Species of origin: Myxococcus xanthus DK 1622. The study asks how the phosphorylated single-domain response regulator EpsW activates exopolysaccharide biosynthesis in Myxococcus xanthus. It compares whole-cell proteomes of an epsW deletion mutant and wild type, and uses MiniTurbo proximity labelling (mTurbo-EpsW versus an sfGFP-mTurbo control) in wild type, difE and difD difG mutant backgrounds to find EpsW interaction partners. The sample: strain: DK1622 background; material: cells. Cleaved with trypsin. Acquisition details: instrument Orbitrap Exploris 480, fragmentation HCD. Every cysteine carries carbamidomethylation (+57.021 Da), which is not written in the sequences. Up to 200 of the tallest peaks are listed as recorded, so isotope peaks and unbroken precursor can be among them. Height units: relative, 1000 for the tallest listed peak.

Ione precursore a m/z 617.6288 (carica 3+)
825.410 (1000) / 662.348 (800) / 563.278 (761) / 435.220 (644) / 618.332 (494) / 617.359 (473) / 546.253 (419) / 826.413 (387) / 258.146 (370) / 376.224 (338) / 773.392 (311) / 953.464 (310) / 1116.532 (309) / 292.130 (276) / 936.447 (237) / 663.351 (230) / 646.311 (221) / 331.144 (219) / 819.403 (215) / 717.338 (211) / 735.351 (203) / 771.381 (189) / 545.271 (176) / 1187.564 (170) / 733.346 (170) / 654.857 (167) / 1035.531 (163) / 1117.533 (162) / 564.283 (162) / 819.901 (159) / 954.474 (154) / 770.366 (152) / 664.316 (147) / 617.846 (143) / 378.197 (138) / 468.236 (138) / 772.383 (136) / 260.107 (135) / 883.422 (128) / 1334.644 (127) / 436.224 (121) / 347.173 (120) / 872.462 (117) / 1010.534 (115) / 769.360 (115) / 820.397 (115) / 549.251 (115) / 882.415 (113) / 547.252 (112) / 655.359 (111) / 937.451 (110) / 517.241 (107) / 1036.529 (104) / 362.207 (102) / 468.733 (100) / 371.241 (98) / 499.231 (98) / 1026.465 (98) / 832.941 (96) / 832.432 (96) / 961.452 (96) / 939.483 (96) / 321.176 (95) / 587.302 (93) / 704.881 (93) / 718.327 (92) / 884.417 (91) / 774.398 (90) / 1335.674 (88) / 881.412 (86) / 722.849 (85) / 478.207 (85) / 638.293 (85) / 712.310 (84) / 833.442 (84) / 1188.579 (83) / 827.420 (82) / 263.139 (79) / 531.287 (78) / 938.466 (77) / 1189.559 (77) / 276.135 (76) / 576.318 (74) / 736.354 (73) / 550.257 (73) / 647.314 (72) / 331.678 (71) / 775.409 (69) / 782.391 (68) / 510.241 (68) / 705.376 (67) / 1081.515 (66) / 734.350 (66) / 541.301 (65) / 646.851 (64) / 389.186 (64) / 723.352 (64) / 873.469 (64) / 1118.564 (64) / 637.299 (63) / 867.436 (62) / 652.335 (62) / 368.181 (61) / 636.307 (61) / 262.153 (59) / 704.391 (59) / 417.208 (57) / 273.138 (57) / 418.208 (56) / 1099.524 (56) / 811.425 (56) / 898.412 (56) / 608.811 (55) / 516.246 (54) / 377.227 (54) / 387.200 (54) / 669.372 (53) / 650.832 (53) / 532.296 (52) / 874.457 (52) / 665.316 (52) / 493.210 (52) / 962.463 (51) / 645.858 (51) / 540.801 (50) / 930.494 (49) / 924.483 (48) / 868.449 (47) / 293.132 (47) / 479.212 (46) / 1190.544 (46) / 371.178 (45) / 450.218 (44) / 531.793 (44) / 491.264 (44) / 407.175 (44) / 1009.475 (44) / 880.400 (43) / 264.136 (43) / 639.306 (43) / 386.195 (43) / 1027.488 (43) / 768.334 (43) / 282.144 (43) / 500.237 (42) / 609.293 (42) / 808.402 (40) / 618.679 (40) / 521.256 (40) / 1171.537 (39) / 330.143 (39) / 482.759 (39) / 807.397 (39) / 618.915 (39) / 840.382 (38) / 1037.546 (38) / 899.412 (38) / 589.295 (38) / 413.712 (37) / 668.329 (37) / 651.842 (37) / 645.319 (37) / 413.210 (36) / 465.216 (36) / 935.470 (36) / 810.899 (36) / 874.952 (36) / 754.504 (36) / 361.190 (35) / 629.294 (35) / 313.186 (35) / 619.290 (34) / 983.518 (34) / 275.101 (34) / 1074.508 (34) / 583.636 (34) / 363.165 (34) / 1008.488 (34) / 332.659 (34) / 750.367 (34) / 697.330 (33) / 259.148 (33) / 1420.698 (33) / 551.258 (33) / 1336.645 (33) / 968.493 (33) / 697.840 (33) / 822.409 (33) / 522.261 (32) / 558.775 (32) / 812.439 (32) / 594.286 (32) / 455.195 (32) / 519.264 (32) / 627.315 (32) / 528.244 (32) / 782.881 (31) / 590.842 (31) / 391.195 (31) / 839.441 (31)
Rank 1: SVAMQFAYQYVQGGSSK
Reliability: 99%
Calculated monoisotopic mass: 1849.8669 Da; Cleavages seen: 13 of 16; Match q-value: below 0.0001; Species: Myxococcus xanthus; Neutral mass: 1849.865 Da; Order not fixed by the main ion series: V2-A3, S15-K17
Peak labels: 825.410 y8; 662.348 y7; 563.278 y6; 435.220 y5; 546.253 y6-NH3; 826.413 y8 isotope; 258.146 b3; 953.464 y9; 1116.532 y10; 292.130 internal YQ; 936.447 y9-NH3; 663.351 y7 isotope; 646.311 b6-H2O; 331.144 internal AMQ; 717.338 b7-H2O; 735.351 b7; 545.271 y6-H2O; 1187.564 y11; 1117.533 y10 isotope; 564.283 y6 isotope; 954.474 y9 isotope; 664.316 b6; 378.197 y4; 468.236 y9-H2O++; 260.107 internal MQ; 1334.644 y12; 436.224 y5 isotope; 347.173 internal QFA; 882.415 y16++; 547.252 y6-NH3 isotope; 937.451 y9-NH3 isotope; 517.241 b5; 499.231 b5-H2O; 1026.465 b9; 321.176 y3; 718.327 b7-NH3; 722.849 y13-H2O++; 827.420 y8 2nd isotope; 263.139 internal YV; 276.135 internal QF; 736.354 b7 isotope; 647.314 b6-H2O isotope; 331.678 y7++; 389.186 b4; 723.352 y13-H2O++ isotope; 417.208 y5-H2O; 273.138 y6-H2O++; 1099.524 y10-NH3; 898.412 b8; 665.316 b6 isotope; 293.132 internal YQ isotope; 371.178 b4-H2O; 407.175 internal MQF; 880.400 b8-H2O; 264.136 internal YQ-CO; 282.144 y6++; 500.237 b5-H2O isotope; 808.402 y8-H2O isotope; 1171.537 b10-H2O; 330.143 internal QGGS; 807.397 y8-H2O; 899.412 b8 isotope; 413.712 y8++ isotope; 645.319 y7-NH3; 413.210 y8++; 935.470 y9-H2O; 361.190 a4; 363.165 internal AYQ; 259.148 b3 isotope; 558.775 y10++; 594.286 y11++; 455.195 internal YQY; 391.195 internal QYV